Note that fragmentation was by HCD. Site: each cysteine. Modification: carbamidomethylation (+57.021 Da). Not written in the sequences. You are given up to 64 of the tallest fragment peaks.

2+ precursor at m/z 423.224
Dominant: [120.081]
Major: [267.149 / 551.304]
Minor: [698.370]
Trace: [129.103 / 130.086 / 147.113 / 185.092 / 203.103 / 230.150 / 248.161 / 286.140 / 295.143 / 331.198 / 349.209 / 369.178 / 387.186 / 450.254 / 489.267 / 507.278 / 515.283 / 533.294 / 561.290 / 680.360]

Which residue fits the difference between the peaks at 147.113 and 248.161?
The gap amounts to 101.048; the matching residue is threonine (T) at residue mass 101.048.

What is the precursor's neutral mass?
844.433 Da [(m/z − 1.00728) × 2].

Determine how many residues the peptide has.
A total of 7 residues.

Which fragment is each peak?
y1 +K	147.113
y2 +T	248.161
y3 +T	349.209
y4 +T	450.254
y5 +T	551.304
y6 +F	698.370
b2 +FF	295.143
y1-H2O	129.103
y1-NH3	130.086
y2-H2O	230.150
y3-H2O	331.198
y5-H2O	533.294
y6-H2O	680.360
a2	267.149
int TT-H2O	185.092
int TT	203.103
Imm-F	120.081

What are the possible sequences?
#1 FFTTTTK (high, 99%)

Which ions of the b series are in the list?
b2.

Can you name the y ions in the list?
y1, y2, y3, y4, y5 and y6.

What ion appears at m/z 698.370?
Ion: y6. m/z: 698.370. Corresponds to the last 6 residues (FTTTTK), charge 1+.

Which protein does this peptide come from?
Coiled-coil domain-containing protein 90B, mitochondrial (CCDC90B, Q9GZT6), residues 35 to 41.